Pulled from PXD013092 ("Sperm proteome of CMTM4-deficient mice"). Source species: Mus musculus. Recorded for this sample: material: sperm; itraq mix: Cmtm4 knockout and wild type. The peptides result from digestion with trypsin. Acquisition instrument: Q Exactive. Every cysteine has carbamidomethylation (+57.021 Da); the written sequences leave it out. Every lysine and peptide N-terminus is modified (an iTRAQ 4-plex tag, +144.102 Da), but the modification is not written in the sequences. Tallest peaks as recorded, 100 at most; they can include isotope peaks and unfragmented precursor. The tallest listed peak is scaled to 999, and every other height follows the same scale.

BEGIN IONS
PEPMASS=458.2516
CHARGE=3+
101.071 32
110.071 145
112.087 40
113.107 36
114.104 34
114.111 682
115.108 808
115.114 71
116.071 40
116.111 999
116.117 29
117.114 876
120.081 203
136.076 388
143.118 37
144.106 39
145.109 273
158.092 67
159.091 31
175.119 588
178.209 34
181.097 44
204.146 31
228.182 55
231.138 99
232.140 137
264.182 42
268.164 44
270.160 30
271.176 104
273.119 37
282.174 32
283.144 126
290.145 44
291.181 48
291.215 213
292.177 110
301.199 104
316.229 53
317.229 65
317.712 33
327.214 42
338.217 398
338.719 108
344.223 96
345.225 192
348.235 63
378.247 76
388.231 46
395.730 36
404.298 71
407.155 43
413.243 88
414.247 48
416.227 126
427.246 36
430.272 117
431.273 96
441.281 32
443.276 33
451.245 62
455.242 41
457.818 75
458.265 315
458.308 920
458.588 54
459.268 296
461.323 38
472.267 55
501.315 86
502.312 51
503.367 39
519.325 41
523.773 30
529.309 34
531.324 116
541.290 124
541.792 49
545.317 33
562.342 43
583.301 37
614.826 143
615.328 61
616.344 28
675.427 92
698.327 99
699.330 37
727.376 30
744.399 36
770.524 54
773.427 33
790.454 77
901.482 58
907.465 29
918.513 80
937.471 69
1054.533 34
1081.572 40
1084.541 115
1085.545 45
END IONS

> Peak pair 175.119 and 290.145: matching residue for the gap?
The match is aspartate (D): gap 115.026, residue mass 115.027.

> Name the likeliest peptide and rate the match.
* FYQDLKDR, probability 99%

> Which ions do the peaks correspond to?
mz,ion
101.071,imm(Q)
112.087,imm(R-NH3)
114.104,reporter ion
114.111,reporter ion
115.108,reporter ion
115.114,reporter ion
116.111,reporter ion
116.117,reporter ion
117.114,reporter ion
120.081,imm(F)
136.076,imm(Y)
145.109,intact tag
158.092,y1-NH3
175.119,y1
264.182,a1
273.119,y2-NH3
290.145,y2
292.177,b1
338.217,y4²⁺
338.719,y4²⁺ M+1
395.730,y5²⁺
407.155,internal-YQD
427.246,a2
451.245,y6-NH3²⁺
455.242,b2
501.315,internal-DLK
541.290,y7²⁺
541.792,y7²⁺ M+1
545.317,y3-NH3
562.342,y3
583.301,b3
616.344,internal-DLKD
675.427,y4
698.327,b4
699.330,b4 M+1
773.427,y5-NH3
790.454,y5
901.482,y6-NH3
918.513,y6
1081.572,y7

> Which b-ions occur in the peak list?
b1, b2, b3 and b4.

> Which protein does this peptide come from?
Mesencephalic astrocyte-derived neurotrophic factor (Manf, Q9CXI5), residues 37 to 44.

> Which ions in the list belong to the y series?
y1, y2, y3, y4, y5, y6 and y7.

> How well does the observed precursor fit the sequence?
The error is -4.4 ppm, given a calculated m/z of 458.2536.